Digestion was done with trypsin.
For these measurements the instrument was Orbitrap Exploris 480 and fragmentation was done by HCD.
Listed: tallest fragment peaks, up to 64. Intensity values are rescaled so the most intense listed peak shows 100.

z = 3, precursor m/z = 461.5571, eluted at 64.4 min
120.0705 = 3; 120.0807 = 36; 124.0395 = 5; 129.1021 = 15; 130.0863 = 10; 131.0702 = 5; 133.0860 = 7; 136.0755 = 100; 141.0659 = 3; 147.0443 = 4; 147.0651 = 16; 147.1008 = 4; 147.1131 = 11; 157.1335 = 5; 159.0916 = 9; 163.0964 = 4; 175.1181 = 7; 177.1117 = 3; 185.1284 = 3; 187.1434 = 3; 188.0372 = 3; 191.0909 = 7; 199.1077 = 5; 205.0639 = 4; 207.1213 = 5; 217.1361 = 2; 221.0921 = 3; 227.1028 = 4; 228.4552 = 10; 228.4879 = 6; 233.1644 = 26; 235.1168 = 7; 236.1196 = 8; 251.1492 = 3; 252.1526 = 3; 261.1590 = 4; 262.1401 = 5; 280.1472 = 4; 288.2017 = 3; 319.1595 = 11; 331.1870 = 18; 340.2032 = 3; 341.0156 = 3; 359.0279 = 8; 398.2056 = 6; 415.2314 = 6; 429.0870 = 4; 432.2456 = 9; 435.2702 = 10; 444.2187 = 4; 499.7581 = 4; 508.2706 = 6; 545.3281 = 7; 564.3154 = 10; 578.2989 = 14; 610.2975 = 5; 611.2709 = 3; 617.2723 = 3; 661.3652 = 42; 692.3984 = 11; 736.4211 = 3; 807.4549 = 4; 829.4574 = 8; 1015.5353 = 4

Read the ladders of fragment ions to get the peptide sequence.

Precursor m/z 461.5571 at 3+ works out to 1381.649 Da neutral mass.

Starting from water plus a proton (19.018), the y series reads from the C-terminus:
y1 147.1131: +128.0953 = K
y2 262.1401: +115.0270 = D
y3 319.1595: +57.0194 = G
y4 432.2456: +113.0861 = L/I
y5 545.3281: +113.0825 = L/I
y6 692.3984: +147.0703 = F
y7 829.4574: +137.0590 = H
y8 1015.5353: +186.0779 = W
Delta mass, final y ion to intact peptide (MH+): 367.12 = a gap that this step does not resolve

Putting the steps together: [367.12 Da]WHFLLGDK. This is not a full sequence. Mass does not tell L from I, so L stands for either.

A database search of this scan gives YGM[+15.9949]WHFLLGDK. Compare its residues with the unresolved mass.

Gap 367.12 -> YGM[+15.9949] (367.120)
The peptide's calculated mass is 1381.649 Da.

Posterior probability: 99%
Fragment assignments:
m/z 136.0755: imm(Y)
m/z 120.0807: imm(F)
m/z 233.1644: int FL-CO
m/z 129.1021: y1-H2O
m/z 578.2989: y10-CH4SO++
m/z 319.1595: y3
m/z 692.3984: y6
m/z 147.1131: y1
m/z 130.0863: y1-NH3
m/z 432.2456: y4
m/z 159.0916: imm(W)
m/z 829.4574: y7
m/z 545.3281: y5
m/z 508.2706: y8++
m/z 415.2314: y7++
m/z 610.2975: y10++
m/z 262.1401: y2
m/z 205.0639: int GM[+15.9949]
m/z 499.7581: y8-NH3++
m/z 261.1590: int FL
m/z 1015.5353: y8
m/z 221.0921: b2